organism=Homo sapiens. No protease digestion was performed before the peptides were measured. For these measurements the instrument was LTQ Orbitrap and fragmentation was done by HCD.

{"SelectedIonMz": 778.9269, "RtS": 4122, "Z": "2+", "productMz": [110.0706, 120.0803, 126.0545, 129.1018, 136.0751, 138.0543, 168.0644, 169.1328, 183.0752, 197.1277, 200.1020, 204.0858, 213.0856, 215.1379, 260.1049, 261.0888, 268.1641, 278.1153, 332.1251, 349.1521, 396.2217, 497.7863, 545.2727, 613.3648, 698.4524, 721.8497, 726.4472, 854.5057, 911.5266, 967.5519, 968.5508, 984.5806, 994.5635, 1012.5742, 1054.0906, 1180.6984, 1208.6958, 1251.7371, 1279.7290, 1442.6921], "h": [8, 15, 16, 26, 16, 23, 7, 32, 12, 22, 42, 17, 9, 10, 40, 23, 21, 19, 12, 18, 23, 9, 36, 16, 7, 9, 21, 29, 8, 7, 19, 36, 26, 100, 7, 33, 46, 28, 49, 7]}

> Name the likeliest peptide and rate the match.
ETRILLQGTPVAQM (99%)

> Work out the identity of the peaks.
internal-PV-CO = 169.1328; internal-PV = 197.1277; internal-AQ = 200.1020; b2-H2O = 213.0856; y2-H2O = 260.1049; y2-NH3 = 261.0888; internal-PVA = 268.1641; y2 = 278.1153; y3-NH3 = 332.1251; y3 = 349.1521; internal-PVAQ = 396.2217; b9-H2O(2+) = 497.7863; y5 = 545.2727; b5 = 613.3648; a6 = 698.4524; b6 = 726.4472; b7 = 854.5057; b8 = 911.5266; a9 = 984.5806; b9-H2O = 994.5635; b9 = 1012.5742; a11 = 1180.6984; b11 = 1208.6958; a12 = 1251.7371; b12 = 1279.7290

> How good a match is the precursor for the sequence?
Since the calculated m/z is 778.9269, the error works out to 0.0 ppm.

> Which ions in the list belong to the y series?
y2, y3 and y5.